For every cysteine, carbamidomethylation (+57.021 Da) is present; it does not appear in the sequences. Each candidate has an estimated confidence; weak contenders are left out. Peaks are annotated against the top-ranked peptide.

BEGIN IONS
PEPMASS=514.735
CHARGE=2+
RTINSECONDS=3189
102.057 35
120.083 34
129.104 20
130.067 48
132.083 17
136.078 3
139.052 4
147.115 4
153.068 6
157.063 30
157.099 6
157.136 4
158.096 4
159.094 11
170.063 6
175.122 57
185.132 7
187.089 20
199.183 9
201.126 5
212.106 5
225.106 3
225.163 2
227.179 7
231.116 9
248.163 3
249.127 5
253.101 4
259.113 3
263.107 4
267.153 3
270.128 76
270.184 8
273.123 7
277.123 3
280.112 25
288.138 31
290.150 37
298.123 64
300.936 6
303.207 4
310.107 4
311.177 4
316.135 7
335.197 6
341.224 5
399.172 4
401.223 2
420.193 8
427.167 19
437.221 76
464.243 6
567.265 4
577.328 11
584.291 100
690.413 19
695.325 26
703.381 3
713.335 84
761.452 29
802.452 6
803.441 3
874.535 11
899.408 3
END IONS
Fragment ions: y1 (175.122); y2 (290.150); y3 (437.221); y4 (584.291); y5 (713.335); b2 (316.135); y1-NH3 (158.096); y2-NH3 (273.123); y3-NH3 (420.193); y4-NH3 (567.265); y5-H2O (695.325); b2-H2O (298.123); b3-H2O (427.167); a1 (102.057); a2 (288.138); int(EF-CO) (249.127); int(EF-H2O) (259.113); int(FD) (263.107); int(EF) (277.123); immonium F (120.083); immonium W (159.094)
Top candidate: EWEFFDR (0.99)
Modifications: none | Molecular formula: C49H61N11O14 | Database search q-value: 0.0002 | Neutral mass: 1027.455 Da | Residues whose order the peaks leave open: E1-W2

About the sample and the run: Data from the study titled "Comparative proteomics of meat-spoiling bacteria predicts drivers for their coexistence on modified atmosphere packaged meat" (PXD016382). Conditions of this sample: material: bacterial cells; medium: meat simulation medium; time: exponential growth phase. For digestion, trypsin was used. Instrument: Q Exactive HF-X, HCD.